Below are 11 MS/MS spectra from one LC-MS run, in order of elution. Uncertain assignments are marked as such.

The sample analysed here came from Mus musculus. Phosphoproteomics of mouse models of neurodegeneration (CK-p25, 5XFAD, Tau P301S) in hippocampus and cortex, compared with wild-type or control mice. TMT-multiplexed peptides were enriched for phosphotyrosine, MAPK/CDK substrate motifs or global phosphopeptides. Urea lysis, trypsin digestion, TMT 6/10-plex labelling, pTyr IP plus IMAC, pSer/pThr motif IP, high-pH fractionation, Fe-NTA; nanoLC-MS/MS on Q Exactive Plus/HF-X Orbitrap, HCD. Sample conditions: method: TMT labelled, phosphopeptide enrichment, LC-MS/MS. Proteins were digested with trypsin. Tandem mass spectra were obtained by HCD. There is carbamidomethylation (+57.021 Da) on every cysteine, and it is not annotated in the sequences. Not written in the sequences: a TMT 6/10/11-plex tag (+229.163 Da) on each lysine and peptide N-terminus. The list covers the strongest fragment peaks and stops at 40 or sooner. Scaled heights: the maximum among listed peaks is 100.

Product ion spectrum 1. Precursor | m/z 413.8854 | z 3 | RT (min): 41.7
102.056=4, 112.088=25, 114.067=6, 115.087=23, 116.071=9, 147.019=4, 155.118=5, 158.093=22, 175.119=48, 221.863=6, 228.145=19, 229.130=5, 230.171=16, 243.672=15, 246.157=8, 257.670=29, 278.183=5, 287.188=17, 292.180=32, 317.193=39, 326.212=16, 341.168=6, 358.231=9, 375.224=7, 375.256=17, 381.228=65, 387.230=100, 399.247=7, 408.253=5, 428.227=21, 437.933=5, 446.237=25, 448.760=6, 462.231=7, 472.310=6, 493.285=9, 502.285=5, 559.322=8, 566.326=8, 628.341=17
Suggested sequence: QRS[Phospho]LEAAR - 99%
Modified residues: phosphorylation on S3 | Precursor mass error: +0.7 ppm
Peaks accounted for: 102.056 (E immonium), 112.088 (R-NH3 immonium), 158.093 (y1-NH3), 175.119 (y1), 228.145 (y2-H2O), 229.130 (y2-NH3), 230.171 (whole tag), 246.157 (y2), 257.670 (b2++), 292.180 (b3-H3PO4++), 317.193 (y3), 341.168 (b3++), 358.231 (b1), 381.228 (parent-H3PO4+++), 428.227 (y4-H2O), 446.237 (y4), 448.760 (b6-H3PO4++), 462.231 (b5++), 559.322 (y5), 628.341 (y6-H3PO4)

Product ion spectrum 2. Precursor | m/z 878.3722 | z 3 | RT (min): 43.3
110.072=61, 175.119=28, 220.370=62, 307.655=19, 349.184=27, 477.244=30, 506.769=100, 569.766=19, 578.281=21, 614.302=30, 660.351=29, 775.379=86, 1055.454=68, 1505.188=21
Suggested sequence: TQSNDTS[Phospho]LDSGVDM[Oxidation]NEHQSSR - 40%; else TQSNDTSLDS[Phospho]GVDM[Oxidation]NEHQSSR - 30%; else TQSNDT[Phospho]SLDSGVDM[Oxidation]NEHQSSR - 20%
The peaks do not settle the modification site.
Peaks accounted for for the leading candidate: 110.072 (H immonium), 175.119 (y1), 307.655 (y5++), 349.184 (y3), 477.244 (y4), 614.302 (y5), 660.351 (b4), 775.379 (b5), 1055.454 (y9-CH4SO)

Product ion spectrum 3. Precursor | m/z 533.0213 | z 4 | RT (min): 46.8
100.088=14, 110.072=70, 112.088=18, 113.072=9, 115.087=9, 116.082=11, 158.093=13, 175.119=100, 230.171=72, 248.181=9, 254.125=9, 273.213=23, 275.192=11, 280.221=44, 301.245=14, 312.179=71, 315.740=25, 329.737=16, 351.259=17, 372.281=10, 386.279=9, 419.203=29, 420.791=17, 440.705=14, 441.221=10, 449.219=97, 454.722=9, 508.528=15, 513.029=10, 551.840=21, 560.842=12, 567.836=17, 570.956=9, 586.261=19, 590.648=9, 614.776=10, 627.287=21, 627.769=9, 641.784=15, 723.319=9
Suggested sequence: KAFSHQS[Phospho]QLT[Phospho]AHR - 35%; else KAFS[Phospho]HQS[Phospho]QLTAHR - 30%; else KAFS[Phospho]HQSQLT[Phospho]AHR - 25%
The peaks do not settle the modification site.
Peaks accounted for for the leading candidate: 110.072 (H immonium), 112.088 (R-NH3 immonium), 158.093 (y1-NH3), 175.119 (y1), 230.171 (whole tag), 312.179 (y2), 329.737 (b2++), 508.528 (parent-H3PO4++++)

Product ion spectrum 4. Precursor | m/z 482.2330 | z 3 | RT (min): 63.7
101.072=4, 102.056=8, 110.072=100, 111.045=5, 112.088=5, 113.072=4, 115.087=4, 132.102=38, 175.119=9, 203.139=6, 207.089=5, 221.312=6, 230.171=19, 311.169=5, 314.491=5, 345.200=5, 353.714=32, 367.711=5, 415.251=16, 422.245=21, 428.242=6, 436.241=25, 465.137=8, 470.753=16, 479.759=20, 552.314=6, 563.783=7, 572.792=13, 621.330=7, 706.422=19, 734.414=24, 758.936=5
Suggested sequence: ANHS[Phospho]LHSEGAI - 99%
Modified residues: phosphorylation on S4 | Precursor mass error: +4.2 ppm
Peaks accounted for: 102.056 (E immonium), 110.072 (H immonium), 132.102 (y1), 203.139 (y2), 230.171 (whole tag), 311.169 (b4-H3PO4++), 367.711 (b5-H3PO4++), 415.251 (b2), 436.241 (b6-H3PO4++), 479.759 (b7-H3PO4++), 552.314 (b3), 572.792 (b9-H3PO4++), 621.330 (b4-H3PO4), 734.414 (b5-H3PO4)

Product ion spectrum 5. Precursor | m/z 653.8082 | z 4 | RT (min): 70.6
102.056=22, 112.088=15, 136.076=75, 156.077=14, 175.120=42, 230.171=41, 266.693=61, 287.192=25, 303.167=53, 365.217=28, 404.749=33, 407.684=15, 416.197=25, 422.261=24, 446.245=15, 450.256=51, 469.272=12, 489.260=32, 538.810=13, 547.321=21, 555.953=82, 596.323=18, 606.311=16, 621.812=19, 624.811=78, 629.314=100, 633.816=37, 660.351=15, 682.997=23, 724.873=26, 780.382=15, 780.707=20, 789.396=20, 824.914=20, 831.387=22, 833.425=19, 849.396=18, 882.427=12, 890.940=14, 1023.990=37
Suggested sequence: GYSS[Phospho]QDAEEQDREFEKR - 55%; else GYS[Phospho]SQDAEEQDREFEKR - 40%
The peaks do not settle the modification site.
Peaks accounted for for the leading candidate: 102.056 (E immonium), 112.088 (R-NH3 immonium), 136.076 (Y immonium), 175.120 (y1), 230.171 (whole tag), 266.693 (y2++), 287.192 (b1), 365.217 (y6+++), 404.749 (y4++), 422.261 (a2), 446.245 (y8+++), 450.256 (b2), 469.272 (y5++), 489.260 (y9+++), 538.810 (y6-NH3++), 547.321 (y6++), 555.953 (y11+++), 596.323 (y7-NH3++), 606.311 (b4-H3PO4), 629.314 (parent-H3PO4++++), 660.351 (y8-NH3++), 724.873 (y9-NH3++), 789.396 (y10-NH3++), 824.914 (y11-NH3++), 833.425 (y11++), 849.396 (b6-H3PO4), 882.427 (y12-NH3++), 890.940 (y12++)

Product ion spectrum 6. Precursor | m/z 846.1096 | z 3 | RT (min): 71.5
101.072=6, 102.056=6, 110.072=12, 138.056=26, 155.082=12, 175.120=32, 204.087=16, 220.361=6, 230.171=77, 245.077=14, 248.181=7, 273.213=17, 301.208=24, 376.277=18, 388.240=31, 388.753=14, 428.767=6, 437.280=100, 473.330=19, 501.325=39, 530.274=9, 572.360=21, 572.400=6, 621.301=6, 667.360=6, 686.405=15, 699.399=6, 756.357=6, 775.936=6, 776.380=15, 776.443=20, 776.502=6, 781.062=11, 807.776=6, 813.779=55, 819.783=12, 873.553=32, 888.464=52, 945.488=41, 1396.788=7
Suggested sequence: ASIANSDGPPAGSQT[Phospho]PPFKR - 75%; else ASIANSDGPPAGS[Phospho]QTPPFKR - 25%
The peaks do not settle the modification site.
Peaks accounted for for the leading candidate: 101.072 (Q immonium), 155.082 (internal GP), 175.120 (y1), 230.171 (whole tag), 273.213 (a1), 301.208 (b1), 388.240 (b2), 388.753 (y4++), 428.767 (y5-NH3++), 437.280 (y5++), 473.330 (a3), 501.325 (b3), 572.360 (b4), 686.405 (b5), 775.936 (y13-H3PO4++), 776.502 (y4), 873.553 (y5), 888.464 (b7), 945.488 (b8), 1396.788 (y11-H3PO4)

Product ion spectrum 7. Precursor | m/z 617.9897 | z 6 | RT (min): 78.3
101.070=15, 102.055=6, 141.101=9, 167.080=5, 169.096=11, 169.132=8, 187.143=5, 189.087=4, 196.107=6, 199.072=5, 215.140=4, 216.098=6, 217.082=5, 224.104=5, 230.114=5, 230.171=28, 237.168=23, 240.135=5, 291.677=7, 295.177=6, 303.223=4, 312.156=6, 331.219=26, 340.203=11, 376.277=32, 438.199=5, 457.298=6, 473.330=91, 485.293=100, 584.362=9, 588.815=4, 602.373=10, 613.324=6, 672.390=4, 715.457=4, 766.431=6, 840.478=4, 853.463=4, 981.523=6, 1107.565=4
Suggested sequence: TPGPPSSQGS[Phospho]PVDTQPAAQKDSSQTLEPK - 70%; else TPGPPSSQGSPVDTQPAAQKDS[Phospho]SQTLEPK - 5%; else TPGPPSSQGSPVDTQPAAQKDSS[Phospho]QTLEPK - 5%
The peaks do not settle the modification site.
Peaks accounted for for the leading candidate: 101.070 (Q immonium), 102.055 (E immonium), 141.101 (internal PA-CO), 169.096 (internal PA), 187.143 (internal TL-CO), 189.087 (internal DT-CO), 199.072 (internal DT-H2O), 215.140 (internal TL), 216.098 (internal SQ), 217.082 (internal DT), 230.114 (internal TQ), 230.171 (whole tag), 237.168 (y2++), 240.135 (internal PAA), 303.223 (a1), 312.156 (internal PVD), 331.219 (b1), 376.277 (y1), 457.298 (a3), 473.330 (y2), 485.293 (b3), 584.362 (y3-H2O), 602.373 (y3), 672.390 (internal AQKD), 715.457 (y4), 766.431 (b6), 840.478 (internal PAAQKD), 853.463 (b7), 981.523 (b8), 1107.565 (b10-H3PO4)

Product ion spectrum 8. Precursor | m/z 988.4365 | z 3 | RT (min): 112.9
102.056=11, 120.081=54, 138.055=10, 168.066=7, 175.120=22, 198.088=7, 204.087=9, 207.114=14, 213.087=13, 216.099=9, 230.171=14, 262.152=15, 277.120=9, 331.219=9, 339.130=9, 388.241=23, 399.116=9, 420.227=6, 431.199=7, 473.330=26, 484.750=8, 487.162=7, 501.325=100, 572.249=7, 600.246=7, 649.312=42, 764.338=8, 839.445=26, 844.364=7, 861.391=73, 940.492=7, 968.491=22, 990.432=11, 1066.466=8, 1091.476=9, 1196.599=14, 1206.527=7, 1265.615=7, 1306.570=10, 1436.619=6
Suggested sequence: TGLPS[Phospho]GDELDSFETNTEPDCNISR - 99%
Modified residues: phosphorylation on S5 | Precursor mass error: +4.5 ppm
Peaks accounted for: 102.056 (E immonium), 120.081 (F immonium), 175.120 (y1), 198.088 (internal TN-H2O), 213.087 (internal PD), 216.099 (internal TN), 230.171 (whole tag), 262.152 (y2), 277.120 (internal FE), 331.219 (b1), 388.241 (b2), 431.199 (y7++), 473.330 (a3), 487.162 (internal PDCN), 501.325 (b3), 600.246 (internal PDCNI), 649.312 (y5), 764.338 (y6), 839.445 (b7-H3PO4), 844.364 (y7-NH3), 861.391 (y7), 968.491 (b8-H3PO4), 990.432 (y8), 1066.466 (b8), 1091.476 (y9), 1196.599 (b10-H3PO4), 1306.570 (y11)

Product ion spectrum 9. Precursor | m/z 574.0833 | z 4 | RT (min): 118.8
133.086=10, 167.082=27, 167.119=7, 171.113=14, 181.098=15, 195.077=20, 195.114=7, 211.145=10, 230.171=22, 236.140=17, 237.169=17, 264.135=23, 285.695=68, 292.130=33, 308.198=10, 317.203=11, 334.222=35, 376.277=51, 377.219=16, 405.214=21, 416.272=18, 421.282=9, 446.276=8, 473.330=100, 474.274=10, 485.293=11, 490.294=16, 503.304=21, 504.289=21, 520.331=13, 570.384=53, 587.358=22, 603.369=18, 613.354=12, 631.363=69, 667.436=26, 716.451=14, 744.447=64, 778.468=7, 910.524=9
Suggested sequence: SVSQLPS[Phospho]PPLLPTPPPK - 98%
Modified residues: phosphorylation on S7 | Precursor mass error: +6.1 ppm
Peaks accounted for: 167.119 (internal PP-CO), 195.114 (internal PP), 211.145 (internal LP), 230.171 (whole tag), 237.169 (y2++), 285.695 (y3++), 308.198 (internal PPL), 317.203 (b1), 334.222 (y4++), 376.277 (y1), 416.272 (b2), 421.282 (internal PPLL), 473.330 (y2), 485.293 (b3-H2O), 503.304 (b3), 570.384 (y3), 603.369 (a4), 613.354 (b4-H2O), 631.363 (b4), 667.436 (y4), 716.451 (a5), 744.447 (b5), 910.524 (b7-H3PO4)

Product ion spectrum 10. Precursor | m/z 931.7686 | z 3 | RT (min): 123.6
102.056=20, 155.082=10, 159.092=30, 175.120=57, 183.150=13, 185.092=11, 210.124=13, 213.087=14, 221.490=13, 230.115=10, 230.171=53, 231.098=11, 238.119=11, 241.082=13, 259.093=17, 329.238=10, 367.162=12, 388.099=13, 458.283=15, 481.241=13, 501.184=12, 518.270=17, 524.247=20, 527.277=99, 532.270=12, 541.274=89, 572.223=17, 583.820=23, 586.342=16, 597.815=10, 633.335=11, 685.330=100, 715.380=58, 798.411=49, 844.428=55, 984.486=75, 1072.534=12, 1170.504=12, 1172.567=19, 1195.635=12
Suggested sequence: VEQEEAS[Phospho]PLAEETSWLGSPGPDR - 99%
Modified residues: phosphorylation on S7 | Precursor mass error: +3.4 ppm
Peaks accounted for: 102.056 (E immonium), 155.082 (internal PG), 159.092 (W immonium), 175.120 (y1), 185.092 (internal SP), 213.087 (internal PD), 230.171 (whole tag), 231.098 (internal ET), 241.082 (internal EE-H2O), 259.093 (internal EE), 329.238 (b1), 367.162 (internal PGPD), 458.283 (b2), 524.247 (y5-NH3), 541.274 (y5), 586.342 (b3), 685.330 (y7), 715.380 (b4), 798.411 (y8), 844.428 (b5), 984.486 (y9), 1172.567 (y11)

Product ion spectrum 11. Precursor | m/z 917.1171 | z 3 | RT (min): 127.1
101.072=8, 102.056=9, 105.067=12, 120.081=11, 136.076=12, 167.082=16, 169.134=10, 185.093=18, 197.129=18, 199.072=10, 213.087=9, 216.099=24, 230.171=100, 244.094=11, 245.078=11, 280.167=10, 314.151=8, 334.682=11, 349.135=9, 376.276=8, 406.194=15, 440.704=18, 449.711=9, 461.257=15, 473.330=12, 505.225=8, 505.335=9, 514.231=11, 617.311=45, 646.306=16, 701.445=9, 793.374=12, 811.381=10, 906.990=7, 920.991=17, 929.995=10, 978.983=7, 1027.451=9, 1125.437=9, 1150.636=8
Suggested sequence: SGSSS[Phospho]PDSEITELKFPSISQD - 65%; else SGSS[Phospho]SPDSEITELKFPSISQD - 20%
The peaks do not settle the modification site.
Peaks accounted for for the leading candidate: 101.072 (Q immonium), 102.056 (E immonium), 120.081 (F immonium), 230.171 (whole tag), 244.094 (y2-H2O), 245.078 (y2-NH3), 349.135 (y3), 461.257 (b3), 617.311 (b5-H3PO4), 646.306 (y6), 701.445 (internal TELK), 793.374 (y7), 929.995 (b14-H3PO4++), 978.983 (b14++), 1125.437 (b9-H2O), 1150.636 (y8)